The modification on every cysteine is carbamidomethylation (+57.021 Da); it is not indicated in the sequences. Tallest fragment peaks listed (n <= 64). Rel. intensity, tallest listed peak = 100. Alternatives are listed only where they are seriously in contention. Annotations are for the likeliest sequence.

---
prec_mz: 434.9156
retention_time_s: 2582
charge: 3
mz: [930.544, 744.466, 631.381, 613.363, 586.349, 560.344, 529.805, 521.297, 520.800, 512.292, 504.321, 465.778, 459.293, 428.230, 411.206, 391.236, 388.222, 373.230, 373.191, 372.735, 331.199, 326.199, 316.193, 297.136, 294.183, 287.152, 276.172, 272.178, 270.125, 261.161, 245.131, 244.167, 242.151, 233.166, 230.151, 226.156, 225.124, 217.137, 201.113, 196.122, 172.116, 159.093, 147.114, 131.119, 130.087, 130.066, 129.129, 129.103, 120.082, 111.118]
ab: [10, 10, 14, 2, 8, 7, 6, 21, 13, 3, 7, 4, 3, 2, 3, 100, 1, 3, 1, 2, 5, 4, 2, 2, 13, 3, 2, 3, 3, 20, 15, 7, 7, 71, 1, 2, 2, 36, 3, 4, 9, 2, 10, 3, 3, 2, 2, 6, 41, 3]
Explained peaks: {"y1 +K": 147.114, "y2 +P": 244.167, "y3 +S": 331.199, "y4 +K": 459.293, "y4++": 230.151, "y5 +T": 560.344, "y6 +A": 631.381, "y6++": 316.193, "y7 +L": 744.466, "y7++": 372.735, "y8 +W": 930.544, "y8++": 465.778, "y9++ +Q": 529.805, "y10++ +L": 586.349, "y10+++": 391.236, "b2 +ML": 245.131, "b3 +Q": 373.191, "y1-H2O": 129.103, "y1-NH3": 130.087, "y2-H2O": 226.156, "y6-H2O": 613.363, "y9-H2O++": 520.800, "y9-NH3++": 521.297, "a2": 217.137, "int ATKS": 388.222, "int LQW": 428.230, "imm W": 159.093}
Call: MLQWLATKSPK - near certain, 99%
Modifications: none
Error: +6.4 ppm
Bonds covered: 10 of 10
Organism: Homo sapiens
Measured neutral mass: 1301.725 Da
Order not shown by the fragments: none

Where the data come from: Organism of origin: Homo sapiens. The peptides result from digestion with trypsin. How were the ions fragmented? By HCD.